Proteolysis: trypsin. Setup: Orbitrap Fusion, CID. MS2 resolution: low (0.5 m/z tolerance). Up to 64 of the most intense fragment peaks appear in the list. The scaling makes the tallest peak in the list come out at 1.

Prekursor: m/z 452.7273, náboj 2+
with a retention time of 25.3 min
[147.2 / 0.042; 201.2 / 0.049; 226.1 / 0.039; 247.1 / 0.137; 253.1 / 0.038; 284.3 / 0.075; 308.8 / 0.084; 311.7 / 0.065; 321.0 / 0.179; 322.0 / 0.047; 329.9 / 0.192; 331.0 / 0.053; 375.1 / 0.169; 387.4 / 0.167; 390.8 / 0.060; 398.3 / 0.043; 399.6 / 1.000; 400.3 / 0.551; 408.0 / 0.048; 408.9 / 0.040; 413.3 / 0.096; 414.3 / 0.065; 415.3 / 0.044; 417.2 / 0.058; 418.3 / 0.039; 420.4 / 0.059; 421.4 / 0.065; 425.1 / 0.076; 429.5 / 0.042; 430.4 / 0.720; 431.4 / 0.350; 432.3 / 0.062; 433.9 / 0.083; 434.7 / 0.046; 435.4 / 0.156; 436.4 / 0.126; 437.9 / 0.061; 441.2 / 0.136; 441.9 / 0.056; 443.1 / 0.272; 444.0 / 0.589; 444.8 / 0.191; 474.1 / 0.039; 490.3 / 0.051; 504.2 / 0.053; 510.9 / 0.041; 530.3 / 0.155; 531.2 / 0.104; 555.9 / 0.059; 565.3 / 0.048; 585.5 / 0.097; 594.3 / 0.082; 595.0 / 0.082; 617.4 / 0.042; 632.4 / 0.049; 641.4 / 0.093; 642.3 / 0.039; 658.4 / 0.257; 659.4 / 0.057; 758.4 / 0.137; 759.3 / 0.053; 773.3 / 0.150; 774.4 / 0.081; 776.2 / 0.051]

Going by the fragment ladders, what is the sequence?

Precursor at m/z 452.7273 and 2+, hence neutral mass 903.440 Da.

y ladder from the C-terminus, baseline water + proton = 19.018:
y1 147.2: +128.2 = K/Q
y2 284.3: +137.1 = H
y4 530.3: +246.0 = possibly D + M, or F + V, or M(+15.99) + V (order not shown)
y5 658.4: +128.1 = K/Q
y6 773.3: +114.9 = D
Beyond the last y ion, up to the whole peptide (MH+): 131.1 = M

Reading from the N-terminal end, the b series starts at a proton (1.007):
b2 247.1: +246.1 = possibly D + M, or F + V, or M(+15.99) + V (order not shown)
b3 375.1: +128.0 = K/Q
b4 474.1: +99.0 = V
b6 758.4: +284.3 = possibly F + H, or H + M(+15.99), or K/Q + R (order not shown)
Gap between the last b ion and the whole peptide (MH+, less water): 128.0 = K/Q

Between the cleavages of b 474.1 and y 284.3, by the precursor mass: 147.1 = F

The assignment is MDQVFHK, and calculation gives its mass as 903.427 Da. Note that the steps do not separate K from Q.

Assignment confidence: firm, 99%
Annotated peaks: y1 = 147.2, b2 = 247.1, y2 = 284.3, y5++ = 329.9, b3 = 375.1, y6++ = 387.4, y3-H2O = 413.3, parent-H2O++ = 444.0, b4 = 474.1, y4 = 530.3, y5 = 658.4, y5 isotope = 659.4, b6 = 758.4, b6 isotope = 759.3, y6 = 773.3, y6 isotope = 774.4